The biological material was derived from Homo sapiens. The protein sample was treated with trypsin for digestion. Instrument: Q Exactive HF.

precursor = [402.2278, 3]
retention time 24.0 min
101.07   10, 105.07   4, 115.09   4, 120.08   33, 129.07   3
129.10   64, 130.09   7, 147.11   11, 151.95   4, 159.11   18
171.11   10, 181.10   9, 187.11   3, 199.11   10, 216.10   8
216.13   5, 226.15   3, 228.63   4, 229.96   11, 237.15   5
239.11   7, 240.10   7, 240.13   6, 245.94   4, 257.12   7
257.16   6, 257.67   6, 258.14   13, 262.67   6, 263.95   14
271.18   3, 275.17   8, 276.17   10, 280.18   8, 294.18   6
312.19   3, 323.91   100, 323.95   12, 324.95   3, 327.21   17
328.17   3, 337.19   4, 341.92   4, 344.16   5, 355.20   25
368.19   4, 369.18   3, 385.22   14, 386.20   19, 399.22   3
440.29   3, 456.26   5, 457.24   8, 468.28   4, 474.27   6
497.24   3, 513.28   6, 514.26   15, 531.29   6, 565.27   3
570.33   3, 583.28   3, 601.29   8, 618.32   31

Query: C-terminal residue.
Residue: lysine (K).

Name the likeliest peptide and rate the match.
FKPTLSQQQK
Chance of being right: 99%

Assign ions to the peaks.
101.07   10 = Q immonium, 105.07   4 = none, 115.09   4 = none, 120.08   33 = F immonium, 129.07   3 = none
129.10   64 = y1-H2O, 130.09   7 = y1-NH3, 147.11   11 = y1, 151.95   4 = none, 159.11   18 = none
171.11   10 = none, 181.10   9 = none, 187.11   3 = none, 199.11   10 = none, 216.10   8 = none
216.13   5 = none, 226.15   3 = none, 228.63   4 = b4-H2O²⁺, 229.96   11 = none, 237.15   5 = none
239.11   7 = none, 240.10   7 = none, 240.13   6 = none, 245.94   4 = none, 257.12   7 = none
257.16   6 = y2-H2O, 257.67   6 = none, 258.14   13 = y2-NH3, 262.67   6 = none, 263.95   14 = none
271.18   3 = none, 275.17   8 = y2, 276.17   10 = b2, 280.18   8 = none, 294.18   6 = b5²⁺
312.19   3 = internal-PTL, 323.91   100 = none, 323.95   12 = none, 324.95   3 = none, 327.21   17 = none
328.17   3 = none, 337.19   4 = none, 341.92   4 = none, 344.16   5 = internal-SQQ, 355.20   25 = none
368.19   4 = none, 369.18   3 = none, 385.22   14 = y3-H2O, 386.20   19 = y3-NH3, 399.22   3 = internal-PTLS
440.29   3 = internal-KPTL, 456.26   5 = b4-H2O, 457.24   8 = b4-NH3, 468.28   4 = none, 474.27   6 = b4
497.24   3 = none, 513.28   6 = y4-H2O, 514.26   15 = y4-NH3, 531.29   6 = y4, 565.27   3 = none
570.33   3 = b5-NH3, 583.28   3 = none, 601.29   8 = none, 618.32   31 = y5

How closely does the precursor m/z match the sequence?
Calculated m/z: 402.2277; error: +0.3 ppm.

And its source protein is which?
Inter-alpha-trypsin inhibitor heavy chain H4 (ITIH4, Q14624), residues 215 to 224 (other genes whose proteins hold it: 1).